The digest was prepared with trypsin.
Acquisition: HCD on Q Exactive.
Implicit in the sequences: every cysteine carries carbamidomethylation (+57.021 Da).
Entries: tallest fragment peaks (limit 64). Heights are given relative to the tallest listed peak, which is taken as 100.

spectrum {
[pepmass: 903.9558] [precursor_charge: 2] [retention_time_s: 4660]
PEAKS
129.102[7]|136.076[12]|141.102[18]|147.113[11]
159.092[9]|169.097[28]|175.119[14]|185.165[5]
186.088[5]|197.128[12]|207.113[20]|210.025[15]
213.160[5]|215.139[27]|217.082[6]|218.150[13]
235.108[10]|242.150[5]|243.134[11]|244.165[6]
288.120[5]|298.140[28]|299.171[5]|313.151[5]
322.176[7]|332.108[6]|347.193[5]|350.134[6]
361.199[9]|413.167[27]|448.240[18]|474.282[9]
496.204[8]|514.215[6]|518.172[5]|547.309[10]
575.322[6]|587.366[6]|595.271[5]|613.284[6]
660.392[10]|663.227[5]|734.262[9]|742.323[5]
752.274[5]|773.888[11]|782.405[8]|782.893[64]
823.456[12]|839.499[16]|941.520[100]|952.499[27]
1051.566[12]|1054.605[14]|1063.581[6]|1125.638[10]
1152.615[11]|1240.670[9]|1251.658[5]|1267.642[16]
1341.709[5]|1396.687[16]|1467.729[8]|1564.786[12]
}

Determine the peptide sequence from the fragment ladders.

Converting the precursor at m/z 903.9558 (2+) to neutral mass gives 1805.897 Da.

The y series is read from the C-terminus and starts from water plus a proton (19.018):
y1 147.113: +128.095 = K
y2 218.150: +71.037 = A
y3 347.193: +129.043 = E
y4 448.240: +101.047 = T
y5 547.309: +99.069 = V
y6 660.392: +113.083 = L/I
y7 823.456: +163.064 = Y
y8 952.499: +129.043 = E
y9 1051.566: +99.067 = V
y10 1152.615: +101.049 = T
y11 1267.642: +115.027 = D
y12 1396.687: +129.045 = E
y13 1467.729: +71.042 = A
y14 1564.786: +97.057 = P
What is left from the last y ion to MH+: 242.12 = possibly E + L/I, or K + N, or N + Q (order not shown)

Partial sequence: {242.12}PAEDTVEYLVTEAK. Leu and Ile weigh the same, so both are written L.

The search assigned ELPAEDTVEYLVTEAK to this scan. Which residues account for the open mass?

EL accounts for the 242.12 gap (calc. 242.127).
Whole peptide: calculated 1805.893 Da, measured 1805.897.

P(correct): 99%
Peak labels:
mz,ion
129.102,y1-H2O
136.076,imm. Y
147.113,y1
215.139,a2
218.150,y2
243.134,b2
298.140,internal PAE
322.176,b3-H2O
347.193,y3
413.167,internal PAED
448.240,y4
514.215,internal PAEDT
547.309,y5
613.284,internal PAEDTV
660.392,y6
773.888,y14-H2O²⁺
782.893,y14²⁺
823.456,y7
952.499,y8
1051.566,y9
1152.615,y10
1267.642,y11
1396.687,y12
1467.729,y13
1564.786,y14